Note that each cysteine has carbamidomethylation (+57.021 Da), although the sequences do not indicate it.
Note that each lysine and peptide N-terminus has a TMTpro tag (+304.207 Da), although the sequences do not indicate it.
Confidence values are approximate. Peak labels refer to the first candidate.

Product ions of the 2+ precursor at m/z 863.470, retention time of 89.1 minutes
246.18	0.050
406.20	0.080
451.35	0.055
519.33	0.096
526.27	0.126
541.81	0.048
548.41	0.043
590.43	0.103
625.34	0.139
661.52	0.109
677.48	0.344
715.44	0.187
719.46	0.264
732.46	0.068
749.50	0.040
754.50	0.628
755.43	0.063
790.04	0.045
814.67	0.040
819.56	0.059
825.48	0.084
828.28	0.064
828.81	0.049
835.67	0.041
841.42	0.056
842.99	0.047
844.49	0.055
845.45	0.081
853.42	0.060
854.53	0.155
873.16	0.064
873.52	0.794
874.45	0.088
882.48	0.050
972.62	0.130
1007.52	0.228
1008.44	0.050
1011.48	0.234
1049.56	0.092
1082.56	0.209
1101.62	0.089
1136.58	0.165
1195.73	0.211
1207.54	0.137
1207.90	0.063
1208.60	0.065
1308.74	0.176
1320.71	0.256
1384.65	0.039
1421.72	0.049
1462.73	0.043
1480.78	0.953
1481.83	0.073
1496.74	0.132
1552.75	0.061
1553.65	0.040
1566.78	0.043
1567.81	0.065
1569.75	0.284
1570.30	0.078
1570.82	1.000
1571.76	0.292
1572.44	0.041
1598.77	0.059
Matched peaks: y2 at 246.18, y7 at 715.44, y8 at 844.49, y9 at 1007.52, y10 at 1136.58, y11 at 1207.54, y12 at 1320.71, b1 at 406.20, b2 at 519.33, b3 at 590.43, b4 at 719.46, b5 at 882.48, b6 at 1011.48, b7 at 1082.56, b8 at 1195.73, b9 at 1308.74, b11 at 1480.78, b11-H2O at 1462.73, y9 13C at 1008.44, b11 13C at 1481.83
Sequence: TLAEYEALLGDAR
Certainty: 99%
Lower-ranked matches: n/a
Molecular formula: C70[13C]7H125N17[15N]2O25
Calculated monoisotopic mass: 1724.9270 Da
Matched intensity: 38%
Bond coverage: 10 of 12
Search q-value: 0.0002
Organism: Streptomyces formicae
Precursor neutral mass: 1724.925 Da
Residues whose order the peaks leave open: G10-D11, A12-R13

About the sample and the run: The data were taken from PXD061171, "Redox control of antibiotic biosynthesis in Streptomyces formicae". The origin of the sample is Streptomyces formicae. Recorded for this sample: material: whole-cell biomass; medium: SFM agar; time: 5 days growth. The enzyme used for digestion was trypsin. MS2 spectra: CID, acquired on Orbitrap Eclipse. The fragment scans are low resolution (about ±0.5 m/z).